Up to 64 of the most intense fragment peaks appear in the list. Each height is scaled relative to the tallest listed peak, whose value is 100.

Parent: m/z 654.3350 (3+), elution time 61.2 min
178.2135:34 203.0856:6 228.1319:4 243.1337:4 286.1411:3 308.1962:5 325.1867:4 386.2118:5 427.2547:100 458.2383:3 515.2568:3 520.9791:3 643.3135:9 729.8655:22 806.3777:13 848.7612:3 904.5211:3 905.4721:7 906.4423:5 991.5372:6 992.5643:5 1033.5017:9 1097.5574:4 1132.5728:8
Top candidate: LGVEMGK[GG]VQVYQEPNR
Confidence in the match: 90%
Mods: a diglycine remnant of ubiquitin on K7
Molecular formula: C84H137N25O27S
Theoretical neutral mass: 1959.9836 Da
Mass error: -0.2 ppm
Backbone bonds with an ion: 6 of 15
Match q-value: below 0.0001
From protein: Phosphoribosyl pyrophosphate synthase-associated protein 2 (PRPSAP2, O60256)
Species: Homo sapiens
Stretches of unproven order: L1-K7, Q9-V10, P14-R16
What each peak is: 386.2118 is y3, 515.2568 is y4, 643.3135 is y5, 806.3777 is y6, 1033.5017 is y8, 1132.5728 is y9

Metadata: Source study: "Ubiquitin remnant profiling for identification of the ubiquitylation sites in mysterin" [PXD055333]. Source organism: Homo sapiens. Recorded for this sample: strain: HEK293T; material: cells; genotype: mysterin wild type overexpression; extract: K-ε-GG ubiquitin remnant peptide enrichment. Protein cleavage by trypsin. The fragmentation method was HCD, and the measurements were made on Orbitrap Fusion Lumos.